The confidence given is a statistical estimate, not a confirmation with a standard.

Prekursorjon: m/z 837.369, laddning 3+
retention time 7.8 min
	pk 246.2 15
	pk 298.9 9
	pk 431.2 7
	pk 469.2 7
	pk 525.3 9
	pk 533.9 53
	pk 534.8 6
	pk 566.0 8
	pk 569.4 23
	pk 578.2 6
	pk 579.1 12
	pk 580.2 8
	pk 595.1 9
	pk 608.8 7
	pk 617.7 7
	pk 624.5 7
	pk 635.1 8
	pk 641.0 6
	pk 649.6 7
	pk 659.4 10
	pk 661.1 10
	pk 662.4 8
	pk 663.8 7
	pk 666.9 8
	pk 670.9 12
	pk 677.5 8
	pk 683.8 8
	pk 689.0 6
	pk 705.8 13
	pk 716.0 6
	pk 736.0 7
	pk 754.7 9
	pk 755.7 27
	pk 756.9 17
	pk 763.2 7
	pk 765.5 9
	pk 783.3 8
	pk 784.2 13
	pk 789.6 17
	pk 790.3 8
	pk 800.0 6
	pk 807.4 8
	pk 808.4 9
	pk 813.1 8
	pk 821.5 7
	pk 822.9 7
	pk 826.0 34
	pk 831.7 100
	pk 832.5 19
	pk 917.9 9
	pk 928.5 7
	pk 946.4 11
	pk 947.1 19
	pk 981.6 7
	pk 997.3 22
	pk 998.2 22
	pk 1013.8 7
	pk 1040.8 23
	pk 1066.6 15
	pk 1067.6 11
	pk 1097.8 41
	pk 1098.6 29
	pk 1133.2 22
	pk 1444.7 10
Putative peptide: SGTANSTGANDAGSGSSPGASGKGHEAR with a sodium ion in place of a proton (+21.982 Da); the site is not settled - 40%
Observed mass: 2509.085 Da
Fragment matches: 831.7 precursor-18^3, 533.9 y11^2, 1097.8 y24^2, 755.7 y25^3 or b26^3, 569.4 y5, 1040.8 y23^2, 997.3 y22^2, 1133.2 y25^2 or b26^2, 789.6 y26^3, 246.2 y2 or b3, 1066.6 y11, 1067.6 y11+i, 946.4 y21^2, 1444.7 b17, 659.4 b8-17, 808.4 y27^3, 917.9 y20^2, 431.2 b5, 649.6 y14^2, 800.0 b19^2

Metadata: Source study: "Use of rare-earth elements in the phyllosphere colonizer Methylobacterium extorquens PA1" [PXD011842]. Sample: Methylorubrum extorquens PA1. Sample conditions: strain: PA1; material: bacterial cells. Peptides were generated by digestion with trypsin. MS instrument: Orbitrap Fusion | fragmentation: HCD. Low-resolution MS/MS; allow 0.5 m/z on fragment masses.